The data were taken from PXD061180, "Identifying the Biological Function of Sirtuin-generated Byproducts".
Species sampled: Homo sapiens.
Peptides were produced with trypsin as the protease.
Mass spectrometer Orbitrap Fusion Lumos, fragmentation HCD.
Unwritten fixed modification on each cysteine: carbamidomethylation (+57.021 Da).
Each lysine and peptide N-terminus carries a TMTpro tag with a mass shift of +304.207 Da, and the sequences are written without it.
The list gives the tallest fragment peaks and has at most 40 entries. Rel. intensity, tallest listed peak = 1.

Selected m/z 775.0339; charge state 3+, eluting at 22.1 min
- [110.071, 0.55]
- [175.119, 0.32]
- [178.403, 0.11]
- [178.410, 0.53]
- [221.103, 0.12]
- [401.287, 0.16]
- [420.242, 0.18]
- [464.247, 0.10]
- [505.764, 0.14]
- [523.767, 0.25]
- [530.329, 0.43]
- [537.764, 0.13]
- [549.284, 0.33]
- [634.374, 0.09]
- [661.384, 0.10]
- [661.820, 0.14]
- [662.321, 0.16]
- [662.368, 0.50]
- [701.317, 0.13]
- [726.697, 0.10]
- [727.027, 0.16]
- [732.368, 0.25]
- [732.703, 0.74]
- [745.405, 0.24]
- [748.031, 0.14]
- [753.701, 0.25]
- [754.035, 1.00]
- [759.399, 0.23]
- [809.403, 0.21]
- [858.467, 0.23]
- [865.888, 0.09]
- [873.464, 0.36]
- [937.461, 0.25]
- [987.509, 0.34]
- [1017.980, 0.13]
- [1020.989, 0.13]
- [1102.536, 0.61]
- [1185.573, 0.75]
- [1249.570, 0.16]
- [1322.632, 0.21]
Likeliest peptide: DELM[Oxidation]QHM[Oxidation]DEVNDELIR (almost certain)
PTMs: oxidation on M4 and oxidation on M7 | Formula: C89[13C]7H156N24[15N]2O36S2 | Calculated monoisotopic mass: 2322.0793 Da | Mass error: +0.3 ppm | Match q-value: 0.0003 | Organism: Homo sapiens | Precursor neutral mass: 2322.080 Da
Fragment annotation: immonium H = 110.071 | y1 = 175.119 | y3 = 401.287 | b1 = 420.242 | y4 = 530.329 | b6^2 = 537.764 | b2 = 549.284 | a3 = 634.374 | b3 = 662.368 | b4-CH4SO = 745.405 | prec-CH4SO^3 = 753.701 | y6 = 759.399 | b4 = 809.403 | y7 = 858.467 | b5-CH4SO = 873.464 | b5 = 937.461 | y8 = 987.509 | y9 = 1102.536 | y10-CH4SO = 1185.573 | y10 = 1249.570 | y11-CH4SO = 1322.632